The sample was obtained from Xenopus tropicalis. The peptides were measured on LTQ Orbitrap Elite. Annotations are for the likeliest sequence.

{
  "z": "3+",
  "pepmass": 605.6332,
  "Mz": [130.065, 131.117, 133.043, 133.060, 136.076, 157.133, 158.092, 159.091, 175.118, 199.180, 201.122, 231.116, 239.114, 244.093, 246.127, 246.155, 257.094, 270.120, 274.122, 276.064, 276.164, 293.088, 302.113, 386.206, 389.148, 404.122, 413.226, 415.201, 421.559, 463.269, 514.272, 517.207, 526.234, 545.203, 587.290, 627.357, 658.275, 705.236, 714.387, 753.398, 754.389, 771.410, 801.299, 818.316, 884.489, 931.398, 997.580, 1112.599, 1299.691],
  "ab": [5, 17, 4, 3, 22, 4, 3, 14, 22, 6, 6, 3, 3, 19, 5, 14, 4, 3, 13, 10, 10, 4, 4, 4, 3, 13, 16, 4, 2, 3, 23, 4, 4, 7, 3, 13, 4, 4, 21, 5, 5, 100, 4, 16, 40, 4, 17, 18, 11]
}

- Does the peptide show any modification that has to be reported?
  Yes, it bears carbamidomethylation on C2.

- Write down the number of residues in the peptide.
  Its length is 15 residues.

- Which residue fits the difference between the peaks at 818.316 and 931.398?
  The step is 113.082; leucine or isoleucine (L/I) has residue mass 113.084 and matches it.

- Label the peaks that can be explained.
  175.12: y1
276.16: y2
413.23: y3
514.27: y4
627.36: y5
714.39: y6
771.41: y7
386.21: y7(2+)
884.49: y8
997.58: y9
1112.60: y10
274.12: b2
389.15: b3
517.21: b4
818.32: b6
931.40: b7
158.09: y1-NH3
753.40: y7-H2O
754.39: y7-NH3
246.13: a2
201.12: internal-SL
239.11: internal-TH
244.09: internal-DQ
276.06: internal-C[+57.0215]D
302.11: internal-WD
404.12: internal-C[+57.0215]DQ
415.20: internal-WDL
545.20: internal-DQWD
133.04: imm C(cam)
159.09: imm W

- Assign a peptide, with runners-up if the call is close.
  IC[+57.0215]DQWDLLGSLTHTR (very strong)

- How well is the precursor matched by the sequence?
  The theoretical m/z is 605.6333, which gives an error of -0.2 ppm.

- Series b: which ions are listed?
  b2, b3, b4, b6 and b7.

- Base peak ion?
  m/z 771.410, ion y7, the last 7 residues (GSLTHTR), charge 1+.

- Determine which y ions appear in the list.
  y1, y2, y3, y4, y5, y6, y7, y8, y9 and y10.